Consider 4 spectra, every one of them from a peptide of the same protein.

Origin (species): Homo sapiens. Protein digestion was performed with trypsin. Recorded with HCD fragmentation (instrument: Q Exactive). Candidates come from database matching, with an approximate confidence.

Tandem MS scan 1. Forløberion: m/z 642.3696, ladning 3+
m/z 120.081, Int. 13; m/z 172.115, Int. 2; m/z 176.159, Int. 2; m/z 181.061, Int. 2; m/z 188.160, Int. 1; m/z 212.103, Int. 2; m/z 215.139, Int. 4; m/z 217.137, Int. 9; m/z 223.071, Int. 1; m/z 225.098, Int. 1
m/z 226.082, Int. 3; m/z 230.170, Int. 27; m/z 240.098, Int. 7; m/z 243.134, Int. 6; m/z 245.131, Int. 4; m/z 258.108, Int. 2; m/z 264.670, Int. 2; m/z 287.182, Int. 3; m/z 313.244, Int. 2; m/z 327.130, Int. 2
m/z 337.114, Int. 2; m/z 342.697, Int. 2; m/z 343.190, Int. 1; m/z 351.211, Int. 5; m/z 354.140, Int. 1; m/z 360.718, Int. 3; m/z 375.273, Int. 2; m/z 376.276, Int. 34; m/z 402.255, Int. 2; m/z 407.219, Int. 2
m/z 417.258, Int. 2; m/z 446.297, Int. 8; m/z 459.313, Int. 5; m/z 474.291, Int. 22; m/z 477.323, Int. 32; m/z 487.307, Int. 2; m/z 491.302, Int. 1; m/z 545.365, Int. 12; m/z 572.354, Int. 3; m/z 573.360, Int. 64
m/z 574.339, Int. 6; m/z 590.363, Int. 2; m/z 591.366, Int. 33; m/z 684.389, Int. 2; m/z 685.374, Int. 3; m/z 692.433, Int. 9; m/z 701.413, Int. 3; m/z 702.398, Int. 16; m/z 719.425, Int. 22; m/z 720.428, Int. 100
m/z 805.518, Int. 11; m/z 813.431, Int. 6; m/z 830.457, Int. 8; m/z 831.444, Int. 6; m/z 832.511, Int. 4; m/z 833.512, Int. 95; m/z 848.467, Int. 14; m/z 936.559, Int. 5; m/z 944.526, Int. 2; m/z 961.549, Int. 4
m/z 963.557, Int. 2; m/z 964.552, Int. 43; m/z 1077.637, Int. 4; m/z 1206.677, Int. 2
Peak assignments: {"720.428": "b4", "833.512": "b5", "573.360": "b3", "964.552": "b6", "376.276": "y1", "591.366": "y3", "477.323": "y2", "230.170": "whole tag", "474.291": "b2", "719.425": "y4", "702.398": "y4-NH3", "848.467": "y5", "120.081": "imm. F", "545.365": "a3", "805.518": "a5", "217.137": "int(LM-CO)", "692.433": "a4", "830.457": "y5-H2O", "446.297": "a2", "240.098": "int(EQ-H2O)", "243.134": "int(IE)", "574.339": "y3-NH3", "831.444": "y5-NH3", "936.559": "a6", "351.211": "y4-H2O(2+)", "459.313": "y2-H2O", "1077.637": "b7", "215.139": "int(IE-CO)", "245.131": "int(LM)", "961.549": "y6", "701.413": "y4-H2O", "287.182": "y3-H2O(2+)", "1206.677": "b8", "258.108": "int(EQ)", "944.526": "y6-NH3"}
Plausible peptides:
* (tmt)-PFVFLMIEQNTK(tmt), 99%

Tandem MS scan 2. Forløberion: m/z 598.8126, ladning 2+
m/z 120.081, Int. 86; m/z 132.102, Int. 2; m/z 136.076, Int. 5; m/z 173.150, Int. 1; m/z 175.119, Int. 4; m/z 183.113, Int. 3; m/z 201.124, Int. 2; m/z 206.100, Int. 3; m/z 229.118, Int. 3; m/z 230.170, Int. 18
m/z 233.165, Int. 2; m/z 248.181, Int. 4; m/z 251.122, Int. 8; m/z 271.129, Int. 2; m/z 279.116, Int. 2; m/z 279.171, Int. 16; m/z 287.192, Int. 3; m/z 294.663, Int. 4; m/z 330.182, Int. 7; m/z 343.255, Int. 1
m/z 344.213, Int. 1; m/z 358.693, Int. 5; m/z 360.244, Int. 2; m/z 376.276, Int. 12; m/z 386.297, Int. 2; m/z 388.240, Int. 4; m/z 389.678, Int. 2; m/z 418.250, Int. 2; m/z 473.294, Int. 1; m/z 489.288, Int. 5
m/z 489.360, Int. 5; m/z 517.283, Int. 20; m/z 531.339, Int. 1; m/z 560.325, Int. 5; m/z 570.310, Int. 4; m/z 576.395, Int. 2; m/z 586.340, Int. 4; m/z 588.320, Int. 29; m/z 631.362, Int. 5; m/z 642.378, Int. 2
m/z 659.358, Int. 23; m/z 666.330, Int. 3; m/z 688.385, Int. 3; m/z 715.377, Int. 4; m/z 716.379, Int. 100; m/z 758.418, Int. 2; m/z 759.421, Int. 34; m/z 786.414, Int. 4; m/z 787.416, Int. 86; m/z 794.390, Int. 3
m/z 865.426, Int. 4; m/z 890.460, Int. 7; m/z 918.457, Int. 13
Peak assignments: {"716.379": "b6", "787.416": "b7", "120.081": "imm. F", "759.421": "a7", "588.320": "b4", "659.358": "b5", "517.283": "b3", "230.170": "whole tag", "279.171": "y2", "918.457": "b8", "251.122": "int(MF-CO)", "890.460": "a8", "560.325": "a4", "489.288": "a3", "631.362": "a5", "570.310": "b4-H2O", "388.240": "b2", "688.385": "a6", "287.192": "b1", "279.116": "int(MF)", "360.244": "a2", "132.102": "y1"}
Plausible peptides:
* (tmt)-GTEAAGAMFL, 99%

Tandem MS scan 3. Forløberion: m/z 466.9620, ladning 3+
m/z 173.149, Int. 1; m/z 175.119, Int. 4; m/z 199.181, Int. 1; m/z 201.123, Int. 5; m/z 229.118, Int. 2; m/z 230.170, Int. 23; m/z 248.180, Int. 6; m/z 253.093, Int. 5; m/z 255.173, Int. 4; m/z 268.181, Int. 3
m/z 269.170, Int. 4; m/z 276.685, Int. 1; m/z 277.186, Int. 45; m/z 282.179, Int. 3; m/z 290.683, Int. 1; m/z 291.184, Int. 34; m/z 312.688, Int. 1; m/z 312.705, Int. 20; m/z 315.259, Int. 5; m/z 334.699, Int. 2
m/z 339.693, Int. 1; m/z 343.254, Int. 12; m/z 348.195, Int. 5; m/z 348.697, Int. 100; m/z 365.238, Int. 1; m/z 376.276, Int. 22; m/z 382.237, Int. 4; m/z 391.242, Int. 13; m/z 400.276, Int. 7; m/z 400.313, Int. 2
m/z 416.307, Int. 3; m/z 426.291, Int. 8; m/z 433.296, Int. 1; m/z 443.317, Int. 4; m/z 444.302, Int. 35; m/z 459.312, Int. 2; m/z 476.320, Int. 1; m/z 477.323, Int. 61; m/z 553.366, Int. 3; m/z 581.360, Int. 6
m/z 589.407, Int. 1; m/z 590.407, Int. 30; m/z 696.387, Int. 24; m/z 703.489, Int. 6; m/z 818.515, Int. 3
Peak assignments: {"348.697": "b4(2+)", "477.323": "y2", "444.302": "b2", "291.184": "b3(2+)", "590.407": "y3", "696.387": "b4", "230.170": "whole tag", "376.276": "y1", "343.254": "b1", "426.291": "b2-H2O", "581.360": "b3", "703.489": "y4", "315.259": "a1", "253.093": "int(HD)", "201.123": "int(DI-CO)", "818.515": "y5", "553.366": "a3", "416.307": "a2", "282.179": "b3-H2O(2+)", "229.118": "int(DI)", "459.312": "y2-H2O", "339.693": "b4-H2O(2+)"}
Plausible peptides:
* (tmt)-LTHDIITK(tmt), 99%

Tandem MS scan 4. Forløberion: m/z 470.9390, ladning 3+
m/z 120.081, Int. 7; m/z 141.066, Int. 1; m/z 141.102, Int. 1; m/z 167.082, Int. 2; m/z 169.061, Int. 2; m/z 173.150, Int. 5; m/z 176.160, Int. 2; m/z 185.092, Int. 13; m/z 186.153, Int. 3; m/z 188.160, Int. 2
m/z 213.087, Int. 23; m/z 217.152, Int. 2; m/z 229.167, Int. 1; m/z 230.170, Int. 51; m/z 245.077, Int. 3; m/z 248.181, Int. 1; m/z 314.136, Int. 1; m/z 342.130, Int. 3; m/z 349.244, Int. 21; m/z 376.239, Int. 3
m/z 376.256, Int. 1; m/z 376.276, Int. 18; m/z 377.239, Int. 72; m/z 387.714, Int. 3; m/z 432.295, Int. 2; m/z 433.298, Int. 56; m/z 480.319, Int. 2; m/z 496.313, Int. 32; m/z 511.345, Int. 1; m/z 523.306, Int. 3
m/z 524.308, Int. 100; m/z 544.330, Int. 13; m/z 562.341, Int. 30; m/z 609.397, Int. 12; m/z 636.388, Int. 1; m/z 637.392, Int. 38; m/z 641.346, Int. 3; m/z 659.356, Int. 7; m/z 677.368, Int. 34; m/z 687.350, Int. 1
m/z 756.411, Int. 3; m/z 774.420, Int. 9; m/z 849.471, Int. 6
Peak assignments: {"524.308": "b2", "377.239": "b1", "433.298": "y2", "230.170": "whole tag", "637.392": "b3", "677.368": "y4", "496.313": "a2", "562.341": "y3", "213.087": "int(PD)", "349.244": "a1", "376.276": "y1", "185.092": "int(PD-CO)", "544.330": "y3-H2O", "609.397": "a3", "774.420": "y5", "120.081": "imm. F", "659.356": "y4-H2O", "849.471": "b5", "387.714": "y5(2+)", "342.130": "int(PDE)", "245.077": "int(DE)", "756.411": "y5-H2O", "217.152": "y2(2+)"}
Plausible peptides:
* (tmt)-FFLPDEGK(tmt), 99%

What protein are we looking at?
Alpha-1-antitrypsin (SERPINA1, P01009).

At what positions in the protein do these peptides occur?
FFLPDEGK (276-283), LTHDIITK (291-298), GTEAAGAMFL (368-377), PFVFLMIEQNTK (393-404).

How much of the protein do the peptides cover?
In residues: 38 of 418, or 9%.